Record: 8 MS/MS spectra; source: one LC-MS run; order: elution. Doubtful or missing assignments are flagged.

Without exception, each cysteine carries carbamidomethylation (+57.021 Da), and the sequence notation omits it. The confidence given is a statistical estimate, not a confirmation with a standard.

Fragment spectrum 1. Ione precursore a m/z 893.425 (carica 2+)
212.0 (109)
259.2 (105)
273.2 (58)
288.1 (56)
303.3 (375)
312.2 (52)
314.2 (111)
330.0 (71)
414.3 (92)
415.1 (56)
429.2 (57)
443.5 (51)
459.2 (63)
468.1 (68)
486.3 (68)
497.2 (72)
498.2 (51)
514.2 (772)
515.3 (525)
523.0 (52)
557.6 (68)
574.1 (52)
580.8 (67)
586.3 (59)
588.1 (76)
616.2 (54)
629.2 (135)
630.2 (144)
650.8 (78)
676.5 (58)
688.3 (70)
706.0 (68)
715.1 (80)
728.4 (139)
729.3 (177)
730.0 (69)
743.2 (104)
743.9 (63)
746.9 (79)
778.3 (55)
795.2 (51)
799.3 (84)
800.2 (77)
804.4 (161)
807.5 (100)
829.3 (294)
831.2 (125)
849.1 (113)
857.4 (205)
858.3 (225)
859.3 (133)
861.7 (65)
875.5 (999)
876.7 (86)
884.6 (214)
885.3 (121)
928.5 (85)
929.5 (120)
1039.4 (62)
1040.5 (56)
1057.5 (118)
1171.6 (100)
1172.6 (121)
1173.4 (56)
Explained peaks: 212.0 -> b3-H2O, 273.2 -> a4, 303.3 -> y2, 486.3 -> b6, 497.2 -> y4-H2O, 586.3 -> a7, 630.2 -> y5, 650.8 -> y11²⁺, 715.1 -> y12²⁺, 729.3 -> b8 or y6, 807.5 -> y15²⁺, 849.1 -> y16-H2O²⁺, 857.4 -> b9, 858.3 -> y7, 859.3 -> y7 isotope, 884.6 -> p-H2O²⁺, 928.5 -> b10, 929.5 -> y8, 1057.5 -> y9, 1172.6 -> y10, 1173.4 -> y10 isotope
Candidate peptides:
  ATGAGQQDQAEVDPN[+0.9840]KR	0.90
  ATGAGQQDQ[+0.9840]AEVDPNKR	0.10
Elemental formula: C71H116N24O30; Backbone bonds with an ion: 9 of 16; Observed mass: 1784.835 Da

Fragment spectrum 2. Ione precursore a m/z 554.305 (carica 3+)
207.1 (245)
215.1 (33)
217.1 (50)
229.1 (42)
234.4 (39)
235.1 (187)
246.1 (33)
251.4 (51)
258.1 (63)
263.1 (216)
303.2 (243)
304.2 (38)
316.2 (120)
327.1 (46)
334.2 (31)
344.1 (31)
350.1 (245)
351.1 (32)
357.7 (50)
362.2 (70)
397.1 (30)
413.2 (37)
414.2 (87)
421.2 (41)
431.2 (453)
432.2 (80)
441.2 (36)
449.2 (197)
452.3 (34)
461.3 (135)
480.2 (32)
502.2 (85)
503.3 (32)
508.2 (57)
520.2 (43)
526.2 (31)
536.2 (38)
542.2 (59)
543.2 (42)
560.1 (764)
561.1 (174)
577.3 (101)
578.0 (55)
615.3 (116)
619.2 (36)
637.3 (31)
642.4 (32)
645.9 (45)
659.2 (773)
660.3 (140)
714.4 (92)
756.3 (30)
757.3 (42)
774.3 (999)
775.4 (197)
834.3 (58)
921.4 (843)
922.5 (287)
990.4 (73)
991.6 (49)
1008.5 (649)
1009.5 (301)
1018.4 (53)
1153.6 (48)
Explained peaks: 258.1 -> b3, 303.2 -> b6²⁺, 357.7 -> y5²⁺, 414.2 -> y6²⁺, 431.2 -> y10³⁺, 502.2 -> y3, 503.3 -> y3 isotope, 508.2 -> b5, 577.3 -> y9²⁺ or a6, 615.3 -> y4, 645.9 -> y10²⁺, 714.4 -> y5, 834.3 -> b8, 1153.6 -> y9
Candidate peptides:
  GAEIHPNDIVIK[+70.0419]ER	0.25
  something else	0.75
Observed mass: 1659.893 Da

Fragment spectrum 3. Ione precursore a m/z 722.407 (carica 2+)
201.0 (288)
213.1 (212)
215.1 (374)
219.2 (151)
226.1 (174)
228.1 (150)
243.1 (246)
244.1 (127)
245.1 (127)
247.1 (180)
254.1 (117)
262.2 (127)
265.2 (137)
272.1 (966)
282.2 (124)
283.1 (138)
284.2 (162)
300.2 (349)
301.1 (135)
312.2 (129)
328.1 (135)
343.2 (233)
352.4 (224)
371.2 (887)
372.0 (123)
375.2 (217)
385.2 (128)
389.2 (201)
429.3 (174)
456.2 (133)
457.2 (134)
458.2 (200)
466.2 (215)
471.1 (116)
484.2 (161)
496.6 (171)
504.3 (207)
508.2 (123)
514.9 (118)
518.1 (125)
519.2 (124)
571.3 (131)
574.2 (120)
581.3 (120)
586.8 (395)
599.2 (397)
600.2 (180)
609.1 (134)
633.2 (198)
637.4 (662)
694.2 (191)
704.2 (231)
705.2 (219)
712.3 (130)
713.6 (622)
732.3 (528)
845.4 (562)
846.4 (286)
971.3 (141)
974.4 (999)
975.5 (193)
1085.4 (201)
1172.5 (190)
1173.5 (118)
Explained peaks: 245.1 -> y2-NH3, 254.1 -> b3-H2O, 262.2 -> y2, 272.1 -> b3, 375.2 -> y3, 504.3 -> y4, 571.3 -> a5, 581.3 -> b5-H2O, 586.8 -> y9²⁺, 599.2 -> b5, 600.2 -> b5 isotope, 633.2 -> y5, 637.4 -> y10²⁺, 712.3 -> b6, 713.6 -> p-H2O²⁺, 732.3 -> y6, 845.4 -> y7, 846.4 -> y7 isotope, 974.4 -> y8, 975.5 -> y8 isotope, 1172.5 -> y9, 1173.5 -> y9 isotope
Candidate peptides:
  GLTK[+70.0419]EIVEEISR	0.90
Elemental formula: C63H110N16O22; Backbone bonds with an ion: 9 of 11; Observed mass: 1442.799 Da

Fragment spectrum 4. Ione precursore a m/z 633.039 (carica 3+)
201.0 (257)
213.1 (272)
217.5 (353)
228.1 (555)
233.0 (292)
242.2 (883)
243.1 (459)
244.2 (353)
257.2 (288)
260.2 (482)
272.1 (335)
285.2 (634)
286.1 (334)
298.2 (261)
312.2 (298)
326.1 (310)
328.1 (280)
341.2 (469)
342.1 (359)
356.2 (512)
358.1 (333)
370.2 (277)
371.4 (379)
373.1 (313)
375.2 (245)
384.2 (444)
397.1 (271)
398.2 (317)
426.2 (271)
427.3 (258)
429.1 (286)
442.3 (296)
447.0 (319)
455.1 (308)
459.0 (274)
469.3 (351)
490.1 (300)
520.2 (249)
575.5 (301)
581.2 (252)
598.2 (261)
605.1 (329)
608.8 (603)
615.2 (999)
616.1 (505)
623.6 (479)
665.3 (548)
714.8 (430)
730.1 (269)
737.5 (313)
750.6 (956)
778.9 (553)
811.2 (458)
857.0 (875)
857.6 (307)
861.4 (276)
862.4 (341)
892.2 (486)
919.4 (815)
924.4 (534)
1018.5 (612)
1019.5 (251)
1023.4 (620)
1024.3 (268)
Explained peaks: 242.2 -> b3 or y2-H2O, 260.2 -> y2, 370.2 -> a5, 398.2 -> b5, 469.3 -> b6, 490.1 -> y4 or b10²⁺, 608.8 -> y11²⁺, 665.3 -> y12²⁺, 714.8 -> y13²⁺, 750.6 -> y14²⁺, 857.0 -> y17²⁺, 862.4 -> y8, 919.4 -> y9, 1018.5 -> y10, 1019.5 -> y10 isotope
Candidate peptides:
  LAGGVAVIK[+70.0419]VGAATETELK	0.80
  something else	0.20
Observed mass: 1896.095 Da

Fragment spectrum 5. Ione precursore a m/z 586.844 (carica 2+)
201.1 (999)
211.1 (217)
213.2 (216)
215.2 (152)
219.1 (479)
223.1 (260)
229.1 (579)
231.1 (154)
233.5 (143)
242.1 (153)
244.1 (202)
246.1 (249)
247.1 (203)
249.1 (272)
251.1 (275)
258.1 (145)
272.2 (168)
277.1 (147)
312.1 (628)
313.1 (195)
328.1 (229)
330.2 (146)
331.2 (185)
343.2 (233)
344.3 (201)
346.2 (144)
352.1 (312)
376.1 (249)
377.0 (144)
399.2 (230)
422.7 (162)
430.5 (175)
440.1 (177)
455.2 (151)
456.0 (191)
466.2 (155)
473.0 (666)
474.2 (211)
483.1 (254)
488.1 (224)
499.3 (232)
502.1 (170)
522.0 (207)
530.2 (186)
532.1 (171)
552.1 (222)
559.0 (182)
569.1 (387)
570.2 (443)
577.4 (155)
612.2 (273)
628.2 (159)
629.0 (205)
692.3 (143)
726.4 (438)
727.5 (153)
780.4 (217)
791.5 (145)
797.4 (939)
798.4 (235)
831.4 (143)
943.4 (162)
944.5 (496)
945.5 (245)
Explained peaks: 201.1 -> a2, 211.1 -> b2-H2O, 229.1 -> b2, 246.1 -> y2, 343.2 -> y3, 376.1 -> b3, 399.2 -> y7²⁺, 473.0 -> y8²⁺, 499.3 -> y4, 726.4 -> y6, 727.5 -> y6 isotope, 780.4 -> y7-NH3, 797.4 -> y7, 798.4 -> y7 isotope, 944.5 -> y8, 945.5 -> y8 isotope
Candidate peptides:
  DLFANLRPVK	0.99
Elemental formula: C54H89N15O14; Backbone bonds with an ion: 6 of 9; Observed mass: 1171.673 Da

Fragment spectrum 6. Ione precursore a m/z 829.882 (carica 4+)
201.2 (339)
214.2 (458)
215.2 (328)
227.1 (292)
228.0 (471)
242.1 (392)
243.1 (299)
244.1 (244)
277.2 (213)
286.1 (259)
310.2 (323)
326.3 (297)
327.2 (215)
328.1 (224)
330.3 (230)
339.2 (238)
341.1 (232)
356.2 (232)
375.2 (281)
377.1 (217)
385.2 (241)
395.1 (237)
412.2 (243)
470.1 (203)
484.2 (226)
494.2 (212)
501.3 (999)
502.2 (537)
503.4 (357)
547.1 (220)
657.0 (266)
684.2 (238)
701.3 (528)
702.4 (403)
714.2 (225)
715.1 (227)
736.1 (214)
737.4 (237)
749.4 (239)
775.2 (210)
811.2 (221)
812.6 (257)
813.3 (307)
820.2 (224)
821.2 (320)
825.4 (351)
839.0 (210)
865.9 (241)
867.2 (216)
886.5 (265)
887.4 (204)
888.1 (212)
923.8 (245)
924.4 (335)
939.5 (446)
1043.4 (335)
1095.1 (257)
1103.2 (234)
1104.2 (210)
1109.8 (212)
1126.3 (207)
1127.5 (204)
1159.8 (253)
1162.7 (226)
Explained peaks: 201.2 -> b2, 385.2 -> y3, 886.5 -> y17²⁺, 939.5 -> y10, 1043.4 -> b18²⁺
Candidate peptides:
  EAFEACMPIFSLM[+15.9949]GENIQYQGPAGSGQHTK with an M+2 precursor	0.60
  EAFEACM[+15.9949]PIFSLMGENIQYQGPAGSGQHTK with an M+2 precursor	0.20
  something else	0.20
Observed mass: 3315.499 Da (M+2 peak)

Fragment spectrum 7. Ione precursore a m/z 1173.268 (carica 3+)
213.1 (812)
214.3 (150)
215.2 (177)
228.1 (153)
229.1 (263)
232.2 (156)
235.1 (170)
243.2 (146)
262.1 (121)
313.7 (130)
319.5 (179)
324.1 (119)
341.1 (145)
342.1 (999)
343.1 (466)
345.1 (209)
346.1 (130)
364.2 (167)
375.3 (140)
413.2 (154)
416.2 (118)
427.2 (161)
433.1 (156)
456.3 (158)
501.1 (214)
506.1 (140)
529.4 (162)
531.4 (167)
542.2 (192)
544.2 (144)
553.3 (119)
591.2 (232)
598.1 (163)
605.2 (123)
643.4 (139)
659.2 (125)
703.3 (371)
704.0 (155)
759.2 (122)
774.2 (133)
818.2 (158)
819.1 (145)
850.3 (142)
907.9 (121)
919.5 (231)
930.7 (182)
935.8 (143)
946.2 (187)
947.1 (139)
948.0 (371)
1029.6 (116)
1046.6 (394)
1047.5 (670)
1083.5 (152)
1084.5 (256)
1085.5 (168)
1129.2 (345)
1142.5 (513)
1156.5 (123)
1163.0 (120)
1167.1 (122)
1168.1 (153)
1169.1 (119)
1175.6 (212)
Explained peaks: 213.1 -> b2, 232.2 -> y2, 324.1 -> b3-H2O, 342.1 -> b3, 345.1 -> y3, 427.2 -> y4-NH3 or a4, 501.1 -> y5, 542.2 -> y10²⁺ or a5, 553.3 -> b5-NH3, 703.3 -> y7, 774.2 -> b7, 818.2 -> y8, 850.3 -> y15²⁺, 1046.6 -> y19²⁺, 1083.5 -> y10
Candidate peptides:
  IVEIN[+0.9840]GFNIDFYPTGHLVYIQHQDTTGVIGR	0.75
  IVEINGFNIDFYPTGHLVYIQHQDTTGVIGR with an M+1 precursor	0.05
  IVEINGFNIDFYPTGHLVYIQ[+0.9840]HQDTTGVIGR	0.05
  something else	0.15
Observed mass: 3516.782 Da

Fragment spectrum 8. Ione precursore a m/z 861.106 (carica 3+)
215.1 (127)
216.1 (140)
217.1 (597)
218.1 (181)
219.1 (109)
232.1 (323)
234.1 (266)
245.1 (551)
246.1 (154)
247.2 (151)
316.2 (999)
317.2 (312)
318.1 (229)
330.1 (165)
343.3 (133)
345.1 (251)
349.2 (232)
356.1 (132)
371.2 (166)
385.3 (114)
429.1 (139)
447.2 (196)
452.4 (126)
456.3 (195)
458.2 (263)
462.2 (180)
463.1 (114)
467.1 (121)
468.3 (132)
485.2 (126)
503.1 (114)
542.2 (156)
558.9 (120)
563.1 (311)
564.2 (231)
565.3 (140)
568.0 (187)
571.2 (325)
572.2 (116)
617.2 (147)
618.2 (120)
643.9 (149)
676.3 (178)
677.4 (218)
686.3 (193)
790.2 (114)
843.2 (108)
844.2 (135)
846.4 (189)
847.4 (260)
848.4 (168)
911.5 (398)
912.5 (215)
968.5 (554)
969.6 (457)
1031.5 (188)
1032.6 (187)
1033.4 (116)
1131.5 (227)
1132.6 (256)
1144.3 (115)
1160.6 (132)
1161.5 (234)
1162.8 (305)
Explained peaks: 232.1 -> y2, 330.1 -> b2, 345.1 -> y3, 456.3 -> y8²⁺, 458.2 -> y4, 571.2 -> y5, 572.2 -> y5 isotope, 686.3 -> y6, 911.5 -> y8, 912.5 -> y8 isotope, 968.5 -> y9, 1131.5 -> y10
Candidate peptides:
  MK[+70.0419]YDNLLDATSQYGPQDLLLGR	0.85
  something else	0.15
Elemental formula: C114H181N29O37S; Backbone bonds with an ion: 9 of 21; Observed mass: 2580.296 Da

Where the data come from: Organism: Bacillus subtilis subsp. subtilis NCIB 3610 = ATCC 6051 = DSM 10. Time-resolved study of metabolic remodeling during pellicle biofilm development in Bacillus subtilis, combining metabolomics, transcriptomics and proteomics. Biofilm cells were sampled at time points from 8 to 32 hours of growth; these runs are proteomic analyses of late biofilm time points. Sample conditions: strain: NCIB 3610; material: pellicle biofilm cells; time: 28 h. Digestion protease: trypsin. The spectra were recorded with HCD fragmentation. Expect fragment mass errors of up to 0.5 m/z.